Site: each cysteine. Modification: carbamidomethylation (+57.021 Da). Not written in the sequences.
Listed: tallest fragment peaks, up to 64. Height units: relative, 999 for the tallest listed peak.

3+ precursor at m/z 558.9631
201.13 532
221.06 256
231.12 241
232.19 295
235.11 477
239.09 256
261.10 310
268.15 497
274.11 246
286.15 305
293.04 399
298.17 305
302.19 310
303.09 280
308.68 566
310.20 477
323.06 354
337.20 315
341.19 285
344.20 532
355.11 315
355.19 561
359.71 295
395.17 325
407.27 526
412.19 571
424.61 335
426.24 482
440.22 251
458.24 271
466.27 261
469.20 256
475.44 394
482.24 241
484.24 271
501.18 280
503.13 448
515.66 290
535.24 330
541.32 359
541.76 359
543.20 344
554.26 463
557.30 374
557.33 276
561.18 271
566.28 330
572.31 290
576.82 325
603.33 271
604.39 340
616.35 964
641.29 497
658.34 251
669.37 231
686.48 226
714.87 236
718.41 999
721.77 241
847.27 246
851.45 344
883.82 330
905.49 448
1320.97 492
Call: DLGVGSELWDPVFIK
Confidence: 90%
Mods: none; Elemental formula: C79H119N17O23; Error: +0.6 ppm; Bonds covered: 3 of 14; From protein: Mitochondrial genome maintenance protein MGM101 (MGM101, P32787); Protein positions: 219-233; Species: Saccharomyces cerevisiae
Marked peaks:
407.27 y3
302.19 y5^2
718.41 y6
359.71 y6^2
714.87 y13-H2O^2

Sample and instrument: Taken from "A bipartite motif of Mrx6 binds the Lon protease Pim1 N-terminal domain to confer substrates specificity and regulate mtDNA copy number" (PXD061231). Species: Saccharomyces cerevisiae. enzyme=trypsin. Analysis was carried out on impact II. Processing: isotope clusters collapsed and converted to charge 1; other peaks left as measured.